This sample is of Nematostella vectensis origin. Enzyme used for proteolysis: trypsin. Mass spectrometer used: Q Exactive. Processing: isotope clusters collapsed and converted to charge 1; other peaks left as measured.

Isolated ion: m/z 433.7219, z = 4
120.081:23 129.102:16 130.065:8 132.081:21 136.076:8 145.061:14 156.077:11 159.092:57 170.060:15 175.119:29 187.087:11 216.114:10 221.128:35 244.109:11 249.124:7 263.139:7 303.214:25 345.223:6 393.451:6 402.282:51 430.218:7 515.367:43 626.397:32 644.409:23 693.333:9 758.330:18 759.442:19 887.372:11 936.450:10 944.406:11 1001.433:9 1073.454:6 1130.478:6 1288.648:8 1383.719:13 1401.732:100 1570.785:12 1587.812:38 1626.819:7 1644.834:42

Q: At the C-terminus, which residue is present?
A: R, that is, arginine.

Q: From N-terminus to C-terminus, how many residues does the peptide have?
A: 14 amino acid residues.

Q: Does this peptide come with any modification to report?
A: No, nothing to report.

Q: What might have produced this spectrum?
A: SGWLRDEEDELVKR
Match probability: 99%

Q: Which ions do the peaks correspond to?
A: b_2 (145.061) | imm(W) (159.092) | y_1 (175.119) | internal-GW-CO (216.114) | internal-GW (244.109) | y_2 (303.214) | y_3 (402.282) | y_10+++ (430.218) | y_4 (515.367) | y_5-H2O (626.397) | y_5 (644.409) | y_6 (759.442) | y_10 (1288.648) | y_11-H2O (1383.719) | y_11 (1401.732) | y_12-NH3 (1570.785) | y_12 (1587.812) | y_13-H2O (1626.819) | y_13 (1644.834)

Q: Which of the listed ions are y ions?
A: y1, y2, y3, y4, y5, y6, y10, y11, y12 and y13.

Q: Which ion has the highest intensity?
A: The m/z 1401.732 peak is y_11, meaning the last 11 residues (LRDEEDELVKR), charge 1+.